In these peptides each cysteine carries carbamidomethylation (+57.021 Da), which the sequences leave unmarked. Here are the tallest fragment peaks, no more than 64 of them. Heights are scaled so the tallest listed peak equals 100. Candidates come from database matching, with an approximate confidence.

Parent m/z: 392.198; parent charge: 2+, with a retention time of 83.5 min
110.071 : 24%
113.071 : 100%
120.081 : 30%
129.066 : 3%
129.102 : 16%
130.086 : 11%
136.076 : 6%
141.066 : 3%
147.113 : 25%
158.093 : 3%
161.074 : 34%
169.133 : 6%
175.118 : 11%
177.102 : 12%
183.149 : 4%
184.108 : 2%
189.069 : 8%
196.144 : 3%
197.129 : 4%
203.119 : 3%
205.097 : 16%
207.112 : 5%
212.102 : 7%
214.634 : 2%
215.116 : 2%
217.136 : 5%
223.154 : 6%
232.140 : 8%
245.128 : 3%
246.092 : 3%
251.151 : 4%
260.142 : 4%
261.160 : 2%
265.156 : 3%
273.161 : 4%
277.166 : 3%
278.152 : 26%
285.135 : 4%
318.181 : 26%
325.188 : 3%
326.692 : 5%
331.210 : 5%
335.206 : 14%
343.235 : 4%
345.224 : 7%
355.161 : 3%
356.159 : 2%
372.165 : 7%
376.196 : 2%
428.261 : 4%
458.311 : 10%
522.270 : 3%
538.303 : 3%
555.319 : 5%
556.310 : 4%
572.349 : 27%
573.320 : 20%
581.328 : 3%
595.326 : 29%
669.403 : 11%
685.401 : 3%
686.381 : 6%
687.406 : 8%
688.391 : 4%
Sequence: GMGFLMK 80%
Marked peaks:
110.071 : 24% (?)
113.071 : 100% (?)
120.081 : 30% (immonium F)
129.066 : 3% (?)
129.102 : 16% (y1-H2O)
130.086 : 11% (y1-NH3)
136.076 : 6% (?)
141.066 : 3% (?)
147.113 : 25% (y1)
158.093 : 3% (?)
161.074 : 34% (a2)
169.133 : 6% (?)
175.118 : 11% (?)
177.102 : 12% (?)
183.149 : 4% (?)
184.108 : 2% (?)
189.069 : 8% (b2)
196.144 : 3% (?)
197.129 : 4% (?)
203.119 : 3% (?)
205.097 : 16% (?)
207.112 : 5% (?)
212.102 : 7% (?)
214.634 : 2% (?)
215.116 : 2% (?)
217.136 : 5% (?)
223.154 : 6% (?)
232.140 : 8% (?)
245.128 : 3% (?)
246.092 : 3% (b3)
251.151 : 4% (?)
260.142 : 4% (y2-H2O)
261.160 : 2% (?)
265.156 : 3% (?)
273.161 : 4% (?)
277.166 : 3% (?)
278.152 : 26% (y2)
285.135 : 4% (?)
318.181 : 26% (GFL internal)
325.188 : 3% (?)
326.692 : 5% (?)
331.210 : 5% (?)
335.206 : 14% (?)
343.235 : 4% (?)
345.224 : 7% (?)
355.161 : 3% (?)
356.159 : 2% (?)
372.165 : 7% (?)
376.196 : 2% (?)
428.261 : 4% (?)
458.311 : 10% (?)
522.270 : 3% (?)
538.303 : 3% (y4)
555.319 : 5% (?)
556.310 : 4% (?)
572.349 : 27% (?)
573.320 : 20% (?)
581.328 : 3% (?)
595.326 : 29% (y5)
669.403 : 11% (?)
685.401 : 3% (?)
686.381 : 6% (?)
687.406 : 8% (?)
688.391 : 4% (?)
Probably co-isolated: LPNLLGR/2 at m/z 391.75, with y1 175.118, y2 232.140, b3 325.188, y3 345.224, y4 458.311, y5 572.349, y6 669.403

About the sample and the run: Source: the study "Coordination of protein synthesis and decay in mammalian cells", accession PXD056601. Source organism: Mus musculus. The protease used was trypsin. Data were collected with HCD fragmentation on Orbitrap Exploris 480.